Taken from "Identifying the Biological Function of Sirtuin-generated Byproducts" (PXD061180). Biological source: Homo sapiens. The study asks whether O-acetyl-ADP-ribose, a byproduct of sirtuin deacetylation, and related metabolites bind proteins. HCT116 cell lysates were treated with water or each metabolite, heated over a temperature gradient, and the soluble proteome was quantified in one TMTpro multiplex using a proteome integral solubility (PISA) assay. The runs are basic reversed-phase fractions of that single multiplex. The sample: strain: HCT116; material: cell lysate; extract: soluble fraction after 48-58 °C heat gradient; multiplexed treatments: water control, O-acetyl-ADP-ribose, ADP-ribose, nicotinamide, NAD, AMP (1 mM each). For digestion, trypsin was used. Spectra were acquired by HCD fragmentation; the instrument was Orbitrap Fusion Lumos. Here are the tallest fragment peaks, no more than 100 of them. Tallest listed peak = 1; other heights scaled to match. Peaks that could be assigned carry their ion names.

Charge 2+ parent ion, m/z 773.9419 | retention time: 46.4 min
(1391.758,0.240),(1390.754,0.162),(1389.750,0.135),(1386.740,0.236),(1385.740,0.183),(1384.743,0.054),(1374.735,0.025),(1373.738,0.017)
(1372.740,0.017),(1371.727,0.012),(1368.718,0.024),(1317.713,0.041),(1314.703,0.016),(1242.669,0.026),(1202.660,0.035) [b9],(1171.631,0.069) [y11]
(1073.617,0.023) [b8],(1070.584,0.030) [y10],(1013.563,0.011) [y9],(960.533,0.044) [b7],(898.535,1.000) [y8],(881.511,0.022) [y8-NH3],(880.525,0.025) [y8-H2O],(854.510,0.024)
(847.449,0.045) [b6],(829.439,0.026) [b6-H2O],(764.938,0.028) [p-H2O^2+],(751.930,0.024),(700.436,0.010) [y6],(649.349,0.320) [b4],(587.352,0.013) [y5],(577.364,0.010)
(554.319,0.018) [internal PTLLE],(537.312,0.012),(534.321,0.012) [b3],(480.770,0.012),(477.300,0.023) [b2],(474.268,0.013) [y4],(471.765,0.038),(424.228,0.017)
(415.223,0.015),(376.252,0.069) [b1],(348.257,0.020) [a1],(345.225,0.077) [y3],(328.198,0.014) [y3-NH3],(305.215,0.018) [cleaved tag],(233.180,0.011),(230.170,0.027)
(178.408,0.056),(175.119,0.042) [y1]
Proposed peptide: (+304.21)-ATGDPTLLELGR
Estimated confidence: 99%
Modified residues: a TMTpro tag on the N-terminus
Chemical formula: C61[13C]7H116N16[15N]2O22
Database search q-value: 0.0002
From protein: ER degradation-enhancing alpha-mannosidase-like protein 2 (EDEM2, Q9BV94)
Precursor neutral mass: 1545.869 Da
Order not fixed by the main ion series: P5-T6, L10-G11